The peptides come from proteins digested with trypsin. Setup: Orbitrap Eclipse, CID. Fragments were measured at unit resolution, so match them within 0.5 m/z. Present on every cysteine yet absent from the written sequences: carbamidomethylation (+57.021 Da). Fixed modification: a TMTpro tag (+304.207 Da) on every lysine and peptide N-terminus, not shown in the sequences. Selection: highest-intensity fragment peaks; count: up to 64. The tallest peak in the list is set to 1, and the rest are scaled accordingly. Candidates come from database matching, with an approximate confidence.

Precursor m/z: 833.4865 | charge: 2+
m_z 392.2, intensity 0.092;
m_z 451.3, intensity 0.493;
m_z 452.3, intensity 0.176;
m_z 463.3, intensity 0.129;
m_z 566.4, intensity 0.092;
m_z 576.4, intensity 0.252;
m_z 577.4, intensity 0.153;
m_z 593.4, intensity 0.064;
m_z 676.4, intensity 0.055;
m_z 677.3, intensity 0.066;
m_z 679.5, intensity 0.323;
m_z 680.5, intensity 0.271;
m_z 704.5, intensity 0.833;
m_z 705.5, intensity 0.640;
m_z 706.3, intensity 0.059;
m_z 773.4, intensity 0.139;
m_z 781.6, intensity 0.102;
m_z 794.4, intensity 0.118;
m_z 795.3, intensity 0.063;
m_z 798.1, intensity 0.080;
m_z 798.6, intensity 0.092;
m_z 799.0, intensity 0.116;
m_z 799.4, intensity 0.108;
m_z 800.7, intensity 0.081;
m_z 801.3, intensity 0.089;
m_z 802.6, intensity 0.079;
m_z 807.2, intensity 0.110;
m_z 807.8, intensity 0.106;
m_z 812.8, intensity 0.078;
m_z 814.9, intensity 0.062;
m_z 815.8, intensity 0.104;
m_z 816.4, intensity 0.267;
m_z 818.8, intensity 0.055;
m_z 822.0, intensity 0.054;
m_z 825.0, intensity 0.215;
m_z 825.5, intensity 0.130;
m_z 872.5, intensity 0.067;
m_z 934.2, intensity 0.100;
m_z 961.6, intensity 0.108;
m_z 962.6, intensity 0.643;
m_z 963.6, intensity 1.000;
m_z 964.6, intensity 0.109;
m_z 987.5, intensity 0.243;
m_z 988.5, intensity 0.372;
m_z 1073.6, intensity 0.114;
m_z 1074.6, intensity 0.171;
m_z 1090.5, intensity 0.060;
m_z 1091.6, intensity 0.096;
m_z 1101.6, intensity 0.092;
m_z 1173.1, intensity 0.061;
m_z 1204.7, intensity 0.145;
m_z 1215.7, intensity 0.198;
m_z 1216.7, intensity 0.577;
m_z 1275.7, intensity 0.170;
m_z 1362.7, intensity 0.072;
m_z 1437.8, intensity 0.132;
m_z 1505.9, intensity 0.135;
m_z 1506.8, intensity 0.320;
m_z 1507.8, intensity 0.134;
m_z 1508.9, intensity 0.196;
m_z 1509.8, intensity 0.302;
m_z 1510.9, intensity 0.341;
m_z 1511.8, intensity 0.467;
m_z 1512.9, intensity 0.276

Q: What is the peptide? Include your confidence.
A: SALQPADLDK, probability 99%

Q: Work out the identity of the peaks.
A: b1 = 392.2; y1 = 451.3; y1 M+1 = 452.3; b2 = 463.3; y2 = 566.4; b3 = 576.4; y8-18^2+ = 593.4; a4 = 676.4; y3 = 679.5; b4 = 704.5; y4 = 794.4; y4 M+1 = 795.3; b6 = 872.5; y6 = 962.6; b7 = 987.5; y7-17 = 1073.6; y7 = 1090.5; b9 = 1215.7

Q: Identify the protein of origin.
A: Desferrioxamine E transporter (KY5_2920, A0A291Q8Q3), residues 296 to 305.

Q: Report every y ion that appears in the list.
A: y1, y2, y3, y4, y6 and y7.

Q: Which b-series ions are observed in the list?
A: b1, b2, b3, b4, b6, b7 and b9.